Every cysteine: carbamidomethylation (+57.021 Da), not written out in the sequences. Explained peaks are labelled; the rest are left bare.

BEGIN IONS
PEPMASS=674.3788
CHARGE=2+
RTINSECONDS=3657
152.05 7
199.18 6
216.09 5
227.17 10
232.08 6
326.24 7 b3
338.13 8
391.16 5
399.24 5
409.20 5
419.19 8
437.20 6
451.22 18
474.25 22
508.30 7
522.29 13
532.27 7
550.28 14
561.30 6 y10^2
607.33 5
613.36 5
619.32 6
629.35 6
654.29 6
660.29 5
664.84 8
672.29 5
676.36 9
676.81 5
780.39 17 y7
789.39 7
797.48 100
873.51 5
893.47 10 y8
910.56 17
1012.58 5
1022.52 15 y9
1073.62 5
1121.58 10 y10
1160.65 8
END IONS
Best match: LLVELGQVDYAK
Est. probability: 0.90
Runners-up: none found
Mods: none
Chemical formula: C62H102N14O19
Calculated monoisotopic mass: 1346.7446 Da
Precursor error: -1.1 ppm
Source protein: Tail fibre protein (gp41, A9J7D2)
Protein's organism: Pseudomonas phage
Observed mass: 1346.743 Da
Residues whose order the peaks leave open: G6-K12

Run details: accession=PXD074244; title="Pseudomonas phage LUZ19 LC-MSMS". The sample derives from Pseudomonas phage LUZ19. SDT buffer lysis (SDS, DTT, 95°C), FASP trypsin digestion; nanoLC on Acclaim PepMap C18 (100 min gradient) with Impact II QTOF, CaptiveSpray nanoBooster, data-dependent CID MS/MS. Peptides were produced with trypsin as the protease. Acquisition instrument: impact II.